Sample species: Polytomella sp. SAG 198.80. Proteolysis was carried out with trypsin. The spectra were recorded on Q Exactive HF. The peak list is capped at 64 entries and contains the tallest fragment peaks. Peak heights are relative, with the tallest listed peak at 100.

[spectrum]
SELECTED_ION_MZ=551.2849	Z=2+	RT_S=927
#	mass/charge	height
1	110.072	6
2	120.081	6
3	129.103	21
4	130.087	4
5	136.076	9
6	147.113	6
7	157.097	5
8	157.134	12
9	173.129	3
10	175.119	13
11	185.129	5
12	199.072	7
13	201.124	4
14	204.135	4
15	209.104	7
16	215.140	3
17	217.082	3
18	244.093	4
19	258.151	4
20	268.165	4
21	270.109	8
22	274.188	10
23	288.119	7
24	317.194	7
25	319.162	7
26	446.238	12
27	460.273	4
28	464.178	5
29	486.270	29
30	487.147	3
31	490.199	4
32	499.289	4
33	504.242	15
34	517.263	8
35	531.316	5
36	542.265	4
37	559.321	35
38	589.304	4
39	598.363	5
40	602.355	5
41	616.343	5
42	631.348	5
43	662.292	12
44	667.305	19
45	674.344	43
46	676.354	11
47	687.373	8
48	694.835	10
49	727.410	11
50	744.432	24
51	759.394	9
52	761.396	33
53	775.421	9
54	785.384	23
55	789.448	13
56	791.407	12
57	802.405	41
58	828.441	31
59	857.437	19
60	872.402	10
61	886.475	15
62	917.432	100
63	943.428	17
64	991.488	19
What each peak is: [(175.12, "y1"), (317.19, "y3"), (446.24, "y4"), (559.32, "y5"), (674.34, "y6"), (802.41, "y7"), (917.43, "y8"), (185.13, "b2"), (785.38, "y7-NH3"), (157.13, "a2")]
Assignment: ALDQDLEAAR (confident, 99%)
Modifications: none
Molecular formula: C45H76N14O18
Calculated mass: 1100.5462 Da
Protein match: ATP-dependent RNA helicase Ski2/MTR4 C-terminal domain-containing protein (PPAR00522_LOCUS15418, A0A7S0YKV1)
Position in protein: 71-80